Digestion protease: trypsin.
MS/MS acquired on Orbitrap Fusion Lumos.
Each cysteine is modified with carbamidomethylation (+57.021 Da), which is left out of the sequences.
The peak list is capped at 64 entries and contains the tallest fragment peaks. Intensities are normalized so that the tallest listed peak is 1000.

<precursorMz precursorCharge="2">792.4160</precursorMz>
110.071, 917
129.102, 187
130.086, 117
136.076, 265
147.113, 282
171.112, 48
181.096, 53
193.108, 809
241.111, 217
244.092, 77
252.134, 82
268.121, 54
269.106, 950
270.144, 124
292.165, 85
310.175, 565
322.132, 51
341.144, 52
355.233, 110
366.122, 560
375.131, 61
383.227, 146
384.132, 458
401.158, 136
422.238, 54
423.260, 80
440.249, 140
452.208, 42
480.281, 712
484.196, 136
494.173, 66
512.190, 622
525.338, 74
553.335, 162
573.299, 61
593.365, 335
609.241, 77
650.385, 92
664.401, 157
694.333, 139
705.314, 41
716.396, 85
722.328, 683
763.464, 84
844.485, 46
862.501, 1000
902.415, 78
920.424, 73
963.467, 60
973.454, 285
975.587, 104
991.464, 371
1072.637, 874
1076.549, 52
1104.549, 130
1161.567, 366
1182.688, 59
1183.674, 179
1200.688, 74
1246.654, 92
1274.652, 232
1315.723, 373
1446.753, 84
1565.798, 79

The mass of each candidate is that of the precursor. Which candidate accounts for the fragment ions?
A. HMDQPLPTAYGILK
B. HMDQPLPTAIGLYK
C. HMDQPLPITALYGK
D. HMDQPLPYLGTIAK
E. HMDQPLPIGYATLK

B, which is HMDQPLPTAIGLYK. Matching b and y ions: 17 for A, 23 for B, 15 for C, 13 for D and 13 for E.

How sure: confident
Marked peaks: 147.113 = y1 | 310.175 = y2 | 423.260 = y3 | 480.281 = y4 | 593.365 = y5 | 664.401 = y6 | 383.227 = y7(2+) | 862.501 = y8 | 975.587 = y9 | 1072.637 = y10 | 1200.688 = y11 | 1315.723 = y12 | 1446.753 = y13 | 269.106 = b2 | 384.132 = b3 | 512.190 = b4 | 609.241 = b5 | 722.328 = b6 | 920.424 = b8 | 991.464 = b9 | 1104.549 = b10 | 1161.567 = b11 | 1274.652 = b12 | 129.102 = y1-H2O | 130.086 = y1-NH3 | 292.165 = y2-H2O | 844.485 = y8-H2O | 1182.688 = y11-H2O | 1183.674 = y11-NH3 | 366.122 = b3-H2O | 902.415 = b8-H2O | 452.208 = b8-NH3(2+) | 973.454 = b9-H2O | 241.111 = a2 | 484.196 = a4 | 694.333 = a6 | 963.467 = a9 | 1076.549 = a10 | 1246.654 = a12 | 171.112 = internal IG | 244.092 = internal DQ | 252.134 = internal PTA-H2O | 270.144 = internal PTA | 341.144 = internal DQP | 355.233 = internal AIGL | 375.131 = internal MDQ | 440.249 = internal PTAIG | 553.335 = internal PTAIGL | 110.071 = immonium H | 136.076 = immonium Y